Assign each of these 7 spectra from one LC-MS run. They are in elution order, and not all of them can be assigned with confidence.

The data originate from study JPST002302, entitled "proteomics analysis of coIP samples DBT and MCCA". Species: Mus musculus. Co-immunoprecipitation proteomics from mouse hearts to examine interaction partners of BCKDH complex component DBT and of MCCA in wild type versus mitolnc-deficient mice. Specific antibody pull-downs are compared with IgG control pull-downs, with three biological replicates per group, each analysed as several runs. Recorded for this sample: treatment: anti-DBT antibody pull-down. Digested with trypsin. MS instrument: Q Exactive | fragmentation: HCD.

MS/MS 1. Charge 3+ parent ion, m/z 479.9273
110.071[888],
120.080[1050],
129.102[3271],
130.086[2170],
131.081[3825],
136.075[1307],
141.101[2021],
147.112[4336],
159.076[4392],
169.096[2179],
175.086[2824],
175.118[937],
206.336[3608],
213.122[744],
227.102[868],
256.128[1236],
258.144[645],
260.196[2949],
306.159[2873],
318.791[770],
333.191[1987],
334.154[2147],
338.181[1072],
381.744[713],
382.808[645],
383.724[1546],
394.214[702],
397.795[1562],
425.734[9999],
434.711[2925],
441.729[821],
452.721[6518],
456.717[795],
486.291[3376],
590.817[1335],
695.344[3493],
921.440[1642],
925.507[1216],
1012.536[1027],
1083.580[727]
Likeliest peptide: SAVPASPARDPELK
Assignment confidence: 99%
Error: -1.6 ppm; Protein's organism: Mus musculus
Peak annotations:
159.076	b2
147.112	y1
131.081	a2
486.291	y4
129.102	y1-H2O
260.196	y2
130.086	y1-NH3
590.817	y11^2+
256.128	int PAS
925.507	y8
1012.536	y9
1083.580	y10
394.214	y11^3+
258.144	b3

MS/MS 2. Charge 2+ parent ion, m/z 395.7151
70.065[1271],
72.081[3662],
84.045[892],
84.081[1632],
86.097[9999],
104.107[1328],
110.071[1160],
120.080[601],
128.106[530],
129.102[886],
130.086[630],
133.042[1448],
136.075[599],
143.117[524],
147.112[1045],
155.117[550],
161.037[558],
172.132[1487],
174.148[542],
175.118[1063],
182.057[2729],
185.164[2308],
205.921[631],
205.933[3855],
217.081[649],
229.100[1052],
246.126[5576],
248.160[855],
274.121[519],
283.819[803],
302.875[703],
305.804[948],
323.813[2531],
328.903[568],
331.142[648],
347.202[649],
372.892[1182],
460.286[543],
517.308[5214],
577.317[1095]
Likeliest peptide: C(cam)LGIATR
Assignment confidence: 90%
Error: -1.3 ppm; Protein's organism: Mus musculus
Peak annotations:
86.097	L/I immonium
246.126	a2
517.308	y5
133.042	a1
175.118	y1
347.202	y3
331.142	b3
460.286	y4
274.121	b2

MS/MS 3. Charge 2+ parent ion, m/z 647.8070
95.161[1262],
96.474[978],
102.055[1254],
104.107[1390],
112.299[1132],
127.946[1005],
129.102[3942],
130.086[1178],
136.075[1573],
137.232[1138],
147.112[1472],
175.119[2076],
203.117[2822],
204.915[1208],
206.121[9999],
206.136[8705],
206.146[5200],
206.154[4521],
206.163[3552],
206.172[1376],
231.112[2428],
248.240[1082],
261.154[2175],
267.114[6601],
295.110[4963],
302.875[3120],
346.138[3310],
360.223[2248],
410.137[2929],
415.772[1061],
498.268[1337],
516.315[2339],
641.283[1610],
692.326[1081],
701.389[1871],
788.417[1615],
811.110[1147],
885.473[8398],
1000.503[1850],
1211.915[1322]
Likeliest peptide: M(ox)FDPSGQGVVNK
Assignment confidence: 99%
Error: -2.2 ppm; Protein's organism: Mus musculus
Peak annotations:
885.473	y9
267.114	a2
295.110	b2
129.102	y1-H2O
346.138	b3-CH4SO
410.137	b3
231.112	b2-CH4SO
516.315	y5
360.223	y3
261.154	y2
701.389	y7
1000.503	y10
788.417	y8
147.112	y1
130.086	y1-NH3

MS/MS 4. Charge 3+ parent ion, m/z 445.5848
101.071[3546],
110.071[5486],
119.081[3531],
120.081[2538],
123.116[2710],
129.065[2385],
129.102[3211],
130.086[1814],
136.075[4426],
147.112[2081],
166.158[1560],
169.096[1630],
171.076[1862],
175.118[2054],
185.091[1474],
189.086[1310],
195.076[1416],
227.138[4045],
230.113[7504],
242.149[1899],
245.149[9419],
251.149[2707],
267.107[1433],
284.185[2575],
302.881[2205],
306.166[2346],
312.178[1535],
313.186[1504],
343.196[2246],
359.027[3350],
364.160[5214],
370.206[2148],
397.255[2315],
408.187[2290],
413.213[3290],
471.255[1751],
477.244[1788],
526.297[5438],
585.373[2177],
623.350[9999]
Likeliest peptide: TQIQQLPEHIK
Assignment confidence: 99%
Error: -2.1 ppm; Protein's organism: Mus musculus
Peak annotations:
623.350	y5
230.113	b2
110.071	H immonium
526.297	y4
364.160	int PEH
101.071	Q immonium
129.102	y1-H2O
397.255	y3
343.196	b3
370.206	int QIQ
147.112	y1
130.086	y1-NH3
477.244	int LPEH
471.255	b4
312.178	y5^2+

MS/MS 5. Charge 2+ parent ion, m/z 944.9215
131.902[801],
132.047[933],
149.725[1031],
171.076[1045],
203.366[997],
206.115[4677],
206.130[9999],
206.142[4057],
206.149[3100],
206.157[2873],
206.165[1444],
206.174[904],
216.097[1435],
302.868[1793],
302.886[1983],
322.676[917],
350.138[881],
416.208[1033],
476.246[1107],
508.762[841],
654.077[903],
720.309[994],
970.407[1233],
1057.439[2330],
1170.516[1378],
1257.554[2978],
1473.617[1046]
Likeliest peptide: STNTDLSLSSYDEGQGSK
Assignment confidence: 90%
Error: -2.6 ppm; Protein's organism: Mus musculus
Peak annotations:
1257.554	y12
1057.439	y10
1170.516	y11
970.407	y9
476.246	y5
171.076	b2-H2O
720.309	y7

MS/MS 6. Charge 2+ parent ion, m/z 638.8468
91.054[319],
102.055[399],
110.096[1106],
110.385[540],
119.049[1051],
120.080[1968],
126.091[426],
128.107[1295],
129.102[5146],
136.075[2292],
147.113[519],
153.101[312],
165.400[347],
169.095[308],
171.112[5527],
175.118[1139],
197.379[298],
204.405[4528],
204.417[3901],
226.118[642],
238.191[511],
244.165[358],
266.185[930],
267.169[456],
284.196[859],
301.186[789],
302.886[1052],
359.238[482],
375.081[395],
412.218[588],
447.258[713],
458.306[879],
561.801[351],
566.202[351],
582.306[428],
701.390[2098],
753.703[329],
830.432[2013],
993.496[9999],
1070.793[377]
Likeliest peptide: unassigned

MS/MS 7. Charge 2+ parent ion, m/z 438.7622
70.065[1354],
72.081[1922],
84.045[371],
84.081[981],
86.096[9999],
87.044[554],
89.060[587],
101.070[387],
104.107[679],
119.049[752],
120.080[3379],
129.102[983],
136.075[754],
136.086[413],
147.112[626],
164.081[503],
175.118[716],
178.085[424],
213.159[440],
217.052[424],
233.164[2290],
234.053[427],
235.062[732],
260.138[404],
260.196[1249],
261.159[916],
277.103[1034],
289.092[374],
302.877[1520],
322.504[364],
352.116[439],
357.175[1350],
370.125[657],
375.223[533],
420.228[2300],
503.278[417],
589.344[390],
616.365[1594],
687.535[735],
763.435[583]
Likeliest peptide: IFLQDIK
Assignment confidence: 95%
Error: -2.1 ppm; Protein's organism: Mus musculus
Peak annotations:
86.096	L/I immonium
120.080	F immonium
233.164	a2
616.365	y5
357.175	int LQD
260.196	y2
129.102	y1-H2O
84.081	K-NH3 immonium
261.159	b2
147.112	y1
763.435	y6
375.223	y3
503.278	y4
101.070	Q immonium
84.045	Q-NH3 immonium